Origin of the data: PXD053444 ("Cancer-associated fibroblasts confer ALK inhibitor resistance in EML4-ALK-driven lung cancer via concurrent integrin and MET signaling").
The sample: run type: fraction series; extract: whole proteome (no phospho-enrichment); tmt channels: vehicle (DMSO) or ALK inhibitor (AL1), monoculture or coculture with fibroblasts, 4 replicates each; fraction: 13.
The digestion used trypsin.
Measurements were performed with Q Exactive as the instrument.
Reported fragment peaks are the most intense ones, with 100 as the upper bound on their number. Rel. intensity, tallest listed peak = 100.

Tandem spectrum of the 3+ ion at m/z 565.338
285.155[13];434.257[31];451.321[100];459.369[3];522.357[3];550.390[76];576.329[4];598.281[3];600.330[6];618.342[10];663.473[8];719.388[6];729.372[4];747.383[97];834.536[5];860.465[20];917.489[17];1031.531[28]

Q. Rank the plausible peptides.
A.
- (+304.21)-EPSEIGNLVK(+304.21): 0.99

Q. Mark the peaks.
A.
int(IGN): 285.155
b1: 434.257
y1: 451.321
y2: 550.390
int(PSEIGN): 598.281
b3-H2O: 600.330
b3: 618.342
y3: 663.473
a4: 719.388
b4-H2O: 729.372
b4: 747.383
y5: 834.536
b5: 860.465
b6: 917.489
b7: 1031.531

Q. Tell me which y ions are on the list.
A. y1, y2, y3 and y5.

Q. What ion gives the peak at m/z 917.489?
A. Peak at m/z 917.489, assigned b6: the first 6 residues (EPSEIG), charge 1+.